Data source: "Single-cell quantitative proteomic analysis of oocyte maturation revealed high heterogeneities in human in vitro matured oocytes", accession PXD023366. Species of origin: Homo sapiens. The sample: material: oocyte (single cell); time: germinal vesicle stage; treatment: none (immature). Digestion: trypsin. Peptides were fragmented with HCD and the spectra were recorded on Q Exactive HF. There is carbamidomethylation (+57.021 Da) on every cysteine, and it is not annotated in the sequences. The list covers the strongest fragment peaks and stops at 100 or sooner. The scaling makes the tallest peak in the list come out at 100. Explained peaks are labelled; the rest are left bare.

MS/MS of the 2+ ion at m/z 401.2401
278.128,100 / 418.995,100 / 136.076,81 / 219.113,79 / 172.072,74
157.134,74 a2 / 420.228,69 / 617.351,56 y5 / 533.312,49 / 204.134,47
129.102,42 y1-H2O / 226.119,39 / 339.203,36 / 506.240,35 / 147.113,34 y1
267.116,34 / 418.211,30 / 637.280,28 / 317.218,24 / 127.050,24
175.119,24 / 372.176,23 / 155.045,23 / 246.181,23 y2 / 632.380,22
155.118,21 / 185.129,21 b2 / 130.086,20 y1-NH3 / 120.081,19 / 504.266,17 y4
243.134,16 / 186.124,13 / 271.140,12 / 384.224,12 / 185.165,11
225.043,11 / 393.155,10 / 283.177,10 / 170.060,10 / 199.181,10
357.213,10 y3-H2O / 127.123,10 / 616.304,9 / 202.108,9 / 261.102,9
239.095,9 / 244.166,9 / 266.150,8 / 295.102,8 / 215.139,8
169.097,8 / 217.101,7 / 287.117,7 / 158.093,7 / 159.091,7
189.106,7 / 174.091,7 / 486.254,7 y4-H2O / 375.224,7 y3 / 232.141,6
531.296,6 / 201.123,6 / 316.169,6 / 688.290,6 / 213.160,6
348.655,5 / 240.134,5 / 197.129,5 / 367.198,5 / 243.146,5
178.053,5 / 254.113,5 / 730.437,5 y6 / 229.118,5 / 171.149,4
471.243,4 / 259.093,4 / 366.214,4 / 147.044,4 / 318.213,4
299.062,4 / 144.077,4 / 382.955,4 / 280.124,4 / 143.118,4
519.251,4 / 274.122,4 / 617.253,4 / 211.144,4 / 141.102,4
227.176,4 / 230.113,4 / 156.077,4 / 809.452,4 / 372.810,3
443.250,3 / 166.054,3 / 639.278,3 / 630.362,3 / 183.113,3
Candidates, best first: {"ALLEEVK": "firm"}
Mods: none; Chemical formula: C36H64N8O12; Theoretical neutral mass: 800.4644 Da; Precursor mass error: +1.6 ppm; Matched intensity: 18%; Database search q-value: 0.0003; From protein: KIF-binding protein (KIFBP, Q96EK5); Position in protein: 41-47; Taxon: Homo sapiens; Measured neutral mass: 800.466 Da; Order not shown by the fragments: none